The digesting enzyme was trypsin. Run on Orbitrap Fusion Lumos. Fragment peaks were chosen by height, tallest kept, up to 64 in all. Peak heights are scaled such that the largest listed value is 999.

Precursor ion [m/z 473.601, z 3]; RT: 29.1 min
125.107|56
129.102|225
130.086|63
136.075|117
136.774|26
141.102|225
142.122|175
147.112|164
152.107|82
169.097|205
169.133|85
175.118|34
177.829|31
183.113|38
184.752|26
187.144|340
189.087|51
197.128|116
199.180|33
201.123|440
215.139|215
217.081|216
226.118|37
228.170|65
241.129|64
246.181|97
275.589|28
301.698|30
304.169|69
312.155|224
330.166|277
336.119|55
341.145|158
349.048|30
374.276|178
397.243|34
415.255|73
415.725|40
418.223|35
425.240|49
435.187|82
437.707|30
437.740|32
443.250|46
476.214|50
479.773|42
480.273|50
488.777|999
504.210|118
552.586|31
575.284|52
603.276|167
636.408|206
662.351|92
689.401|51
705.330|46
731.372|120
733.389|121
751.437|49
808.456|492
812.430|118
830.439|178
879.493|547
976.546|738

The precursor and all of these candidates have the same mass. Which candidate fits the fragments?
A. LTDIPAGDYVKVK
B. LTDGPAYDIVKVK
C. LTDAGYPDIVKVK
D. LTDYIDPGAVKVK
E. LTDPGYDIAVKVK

Choose A, LTDIPAGDYVKVK. Matched b and y fragment ions: 12 for A, 5 for B, 5 for C, 5 for D and 5 for E.

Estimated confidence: secure, 99%
Assigned peaks:
mz,ion
129.102,y1-H2O
130.086,y1-NH3
136.075,immonium Y
141.102,internal PA-CO
147.112,y1
169.097,internal PA
187.144,a2
189.087,internal TD-CO
197.128,b2-H2O
215.139,b2
217.081,internal TD
226.118,internal PAG
228.170,y2-H2O
246.181,y2
312.155,b3-H2O
330.166,b3
336.119,internal GDY
341.145,internal PAGD
374.276,y3
415.255,a4
425.240,b4-H2O
435.187,internal GDYV
443.250,b4
479.773,y9-H2O 2+
480.273,y9-H2O 2+ iso1
488.777,y9 2+
504.210,internal PAGDY
603.276,internal PAGDYV
636.408,y5
751.437,y6
808.456,y7
879.493,y8
976.546,y9